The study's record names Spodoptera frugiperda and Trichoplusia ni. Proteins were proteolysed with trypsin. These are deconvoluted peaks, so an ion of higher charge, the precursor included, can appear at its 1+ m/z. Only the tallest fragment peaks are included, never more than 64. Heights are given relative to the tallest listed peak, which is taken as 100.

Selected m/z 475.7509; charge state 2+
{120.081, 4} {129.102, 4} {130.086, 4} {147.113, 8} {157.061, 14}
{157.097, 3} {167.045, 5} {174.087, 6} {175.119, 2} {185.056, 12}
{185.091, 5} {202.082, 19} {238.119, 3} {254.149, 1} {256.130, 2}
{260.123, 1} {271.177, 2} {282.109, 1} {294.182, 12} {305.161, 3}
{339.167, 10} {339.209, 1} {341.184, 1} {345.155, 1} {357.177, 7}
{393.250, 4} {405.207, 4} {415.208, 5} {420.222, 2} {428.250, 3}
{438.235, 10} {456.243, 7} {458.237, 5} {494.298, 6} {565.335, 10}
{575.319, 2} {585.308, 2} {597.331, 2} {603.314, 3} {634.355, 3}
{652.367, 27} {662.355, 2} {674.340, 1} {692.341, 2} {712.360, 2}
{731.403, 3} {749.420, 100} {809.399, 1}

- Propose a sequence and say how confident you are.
  SNPSATVFK
Match probability: 99%

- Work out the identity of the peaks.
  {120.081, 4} [imm(F)] {129.102, 4} [y1-H2O] {130.086, 4} [y1-NH3] {147.113, 8} [y1] {157.061, 14} [n/a]
{157.097, 3} [int(PS-CO)] {167.045, 5} [n/a] {174.087, 6} [a2] {175.119, 2} [n/a] {185.056, 12} [b2-NH3]
{185.091, 5} [int(PS)] {202.082, 19} [b2] {238.119, 3} [int(PSA-H2O)] {254.149, 1} [n/a] {256.130, 2} [int(PSA)]
{260.123, 1} [int(SAT)] {271.177, 2} [n/a] {282.109, 1} [b3-NH3] {294.182, 12} [y2] {305.161, 3} [n/a]
{339.167, 10} [n/a] {339.209, 1} [n/a] {341.184, 1} [n/a] {345.155, 1} [n/a] {357.177, 7} [int(PSAT)]
{393.250, 4} [y3] {405.207, 4} [n/a] {415.208, 5} [n/a] {420.222, 2} [n/a] {428.250, 3} [n/a]
{438.235, 10} [n/a] {456.243, 7} [int(PSATV)] {458.237, 5} [n/a] {494.298, 6} [y4] {565.335, 10} [y5]
{575.319, 2} [n/a] {585.308, 2} [n/a] {597.331, 2} [n/a] {603.314, 3} [int(PSATVF)] {634.355, 3} [y6-H2O]
{652.367, 27} [y6] {662.355, 2} [n/a] {674.340, 1} [n/a] {692.341, 2} [n/a] {712.360, 2} [n/a]
{731.403, 3} [y7-H2O] {749.420, 100} [y7] {809.399, 1} [n/a]

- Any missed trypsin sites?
  None.

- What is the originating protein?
  FAST kinase domain-containing protein 4 (LOC113493386, A0A7E5VFX6, Trichoplusia ni), residues 22 to 30.

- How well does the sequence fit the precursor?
  Theoretical m/z = 475.7507, thus error = +0.4 ppm.